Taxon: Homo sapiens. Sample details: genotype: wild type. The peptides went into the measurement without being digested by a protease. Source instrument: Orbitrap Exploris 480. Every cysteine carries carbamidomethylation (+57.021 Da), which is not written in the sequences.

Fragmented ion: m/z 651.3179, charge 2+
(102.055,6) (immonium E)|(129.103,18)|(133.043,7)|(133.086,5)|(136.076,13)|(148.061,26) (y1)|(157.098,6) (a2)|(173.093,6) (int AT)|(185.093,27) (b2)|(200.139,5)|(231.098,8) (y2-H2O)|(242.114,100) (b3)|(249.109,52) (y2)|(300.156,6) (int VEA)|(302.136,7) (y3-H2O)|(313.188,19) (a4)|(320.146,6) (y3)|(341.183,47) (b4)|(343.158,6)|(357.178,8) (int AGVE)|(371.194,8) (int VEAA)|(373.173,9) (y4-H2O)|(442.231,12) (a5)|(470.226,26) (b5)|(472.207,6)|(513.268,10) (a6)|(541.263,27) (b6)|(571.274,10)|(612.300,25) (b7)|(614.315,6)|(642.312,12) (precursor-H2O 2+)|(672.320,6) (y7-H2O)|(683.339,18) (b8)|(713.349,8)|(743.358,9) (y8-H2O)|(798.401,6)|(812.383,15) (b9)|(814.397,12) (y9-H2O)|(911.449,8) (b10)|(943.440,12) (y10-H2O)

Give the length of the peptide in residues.
A total of 14 residues.

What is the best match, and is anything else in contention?
(ac)-AAGVEAAAEVAATE (prob. 99%)

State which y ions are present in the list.
y1, y2 and y3.